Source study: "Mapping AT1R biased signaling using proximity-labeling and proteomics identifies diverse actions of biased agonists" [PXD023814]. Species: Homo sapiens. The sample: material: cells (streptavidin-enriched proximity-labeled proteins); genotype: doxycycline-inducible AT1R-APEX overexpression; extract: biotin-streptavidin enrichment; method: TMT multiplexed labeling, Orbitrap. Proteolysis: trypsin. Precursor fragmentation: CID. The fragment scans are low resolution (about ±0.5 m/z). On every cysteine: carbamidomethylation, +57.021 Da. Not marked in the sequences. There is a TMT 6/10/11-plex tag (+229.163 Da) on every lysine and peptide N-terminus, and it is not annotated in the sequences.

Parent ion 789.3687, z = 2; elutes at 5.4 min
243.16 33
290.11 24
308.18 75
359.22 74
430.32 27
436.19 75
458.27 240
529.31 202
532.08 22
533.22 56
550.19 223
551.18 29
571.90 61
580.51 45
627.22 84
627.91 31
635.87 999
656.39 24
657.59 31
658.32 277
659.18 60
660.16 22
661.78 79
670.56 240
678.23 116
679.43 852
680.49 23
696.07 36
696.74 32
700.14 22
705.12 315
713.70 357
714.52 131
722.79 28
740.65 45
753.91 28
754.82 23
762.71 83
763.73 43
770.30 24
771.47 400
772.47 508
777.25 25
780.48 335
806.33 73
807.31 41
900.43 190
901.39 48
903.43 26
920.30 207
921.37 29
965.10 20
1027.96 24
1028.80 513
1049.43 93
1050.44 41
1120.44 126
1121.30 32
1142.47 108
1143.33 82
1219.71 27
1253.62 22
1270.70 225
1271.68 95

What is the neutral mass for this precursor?
The calculation (m/z − 1.00728) × 2 returns 1576.723 Da.

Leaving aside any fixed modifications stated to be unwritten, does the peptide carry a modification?
No, nothing to report.

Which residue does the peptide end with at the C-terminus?
D, that is, aspartate.

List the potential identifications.
EVAENQQNQSSD
Posterior probability: 99%

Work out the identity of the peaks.
290.11 [y3-H2O], 308.18 [y3], 359.22 [b1], 430.32 [a2], 436.19 [y4], 458.27 [b2], 529.31 [b3], 533.22 [y5-NH3], 550.19 [y5], 551.18 [y5 iso1], 658.32 [b4], 659.18 [b4 iso1], 678.23 [y6], 772.47 [b5], 780.48 [precursor-H2O 2+], 806.33 [y7], 807.31 [y7 iso1], 900.43 [b6], 901.39 [b6 iso1], 903.43 [y8-NH3], 920.30 [y8], 921.37 [y8 iso1], 1049.43 [y9], 1050.44 [y9 iso1], 1120.44 [y10], 1121.30 [y10 iso1], 1142.47 [b8], 1143.33 [b8 iso1], 1253.62 [b9-NH3], 1270.70 [b9], 1271.68 [b9 iso1]

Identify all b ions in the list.
b1, b2, b3, b4, b5, b6, b8 and b9.